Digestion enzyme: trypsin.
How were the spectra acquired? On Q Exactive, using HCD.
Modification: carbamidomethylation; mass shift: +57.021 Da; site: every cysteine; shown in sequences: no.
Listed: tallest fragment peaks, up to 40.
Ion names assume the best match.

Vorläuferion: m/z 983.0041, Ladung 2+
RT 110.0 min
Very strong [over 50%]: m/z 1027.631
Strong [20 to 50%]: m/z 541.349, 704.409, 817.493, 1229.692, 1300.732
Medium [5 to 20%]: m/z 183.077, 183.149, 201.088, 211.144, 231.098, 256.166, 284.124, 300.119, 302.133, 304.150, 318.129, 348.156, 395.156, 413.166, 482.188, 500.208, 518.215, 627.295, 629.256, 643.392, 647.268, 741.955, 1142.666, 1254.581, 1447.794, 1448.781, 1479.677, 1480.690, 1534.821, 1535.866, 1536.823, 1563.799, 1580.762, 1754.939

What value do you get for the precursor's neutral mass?
Result 1963.994 Da; calc: (m/z − 1.00728) × 2.

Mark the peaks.
541.349 -> y5 | 704.409 -> y6 | 817.493 -> y7 | 1027.631 -> y9 | 1142.666 -> y10 | 1229.692 -> y11 | 1300.732 -> y12 | 1447.794 -> y13 | 1534.821 -> y14 | 201.088 -> b2 | 302.133 -> b3 | 518.215 -> b5 | 1580.762 -> b14 | 183.077 -> b2-H2O | 284.124 -> b3-H2O | 413.166 -> b4-H2O | 647.268 -> b6-H2O | 183.149 -> internal PI-CO | 211.144 -> internal PI | 231.098 -> internal TE | 300.119 -> internal SDP | 318.129 -> internal TES | 643.392 -> internal PILYR

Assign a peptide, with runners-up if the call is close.
EATESFASDPILYRPVAV, very high

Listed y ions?
y5, y6, y7, y9, y10, y11, y12, y13 and y14.

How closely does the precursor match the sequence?
That is an error of +2.3 ppm, since the calculated m/z is 983.0018.

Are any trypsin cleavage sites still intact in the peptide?
No missed cleavages.